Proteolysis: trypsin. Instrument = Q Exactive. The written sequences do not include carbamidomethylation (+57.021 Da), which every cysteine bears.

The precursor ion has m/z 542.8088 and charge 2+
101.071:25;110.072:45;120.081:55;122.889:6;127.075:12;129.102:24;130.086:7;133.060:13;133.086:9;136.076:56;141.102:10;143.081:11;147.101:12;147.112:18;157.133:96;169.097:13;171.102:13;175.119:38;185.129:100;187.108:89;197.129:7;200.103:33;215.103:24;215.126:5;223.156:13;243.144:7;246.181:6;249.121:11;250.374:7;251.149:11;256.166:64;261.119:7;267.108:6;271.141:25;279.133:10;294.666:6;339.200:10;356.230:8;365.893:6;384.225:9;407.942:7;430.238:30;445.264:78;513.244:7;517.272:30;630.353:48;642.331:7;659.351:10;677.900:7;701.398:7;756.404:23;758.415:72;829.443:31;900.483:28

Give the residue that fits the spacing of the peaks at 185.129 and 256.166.
Spacing 71.037 -> alanine (A), residue mass 71.037.

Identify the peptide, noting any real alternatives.
ALAAGALSPASR
Conf.: high, 99%
Could also be: none

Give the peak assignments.
int PA-CO at 141.102 | int AA at 143.081 | a2 at 157.133 | int PA at 169.097 | y1 at 175.119 | b2 at 185.129 | int AAG at 200.103 | b3 at 256.166 | int AAGA at 271.141 | a5 at 356.230 | b5 at 384.225 | y4 at 430.238 | y5 at 517.272 | y6 at 630.353 | y7 at 701.398 | y8 at 758.415 | y9 at 829.443 | y10 at 900.483

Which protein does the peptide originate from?
Os03g0226700 protein (Os03g0226700, A0A0N7KGV4), residues 89 to 100.

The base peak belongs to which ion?
The signal at m/z 185.129 is annotated b2: the first 2 residues (AL), charge 1+.

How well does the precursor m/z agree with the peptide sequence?
From the calculated m/z, 542.8091, an error of -0.6 ppm follows.

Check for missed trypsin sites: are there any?
Zero missed sites.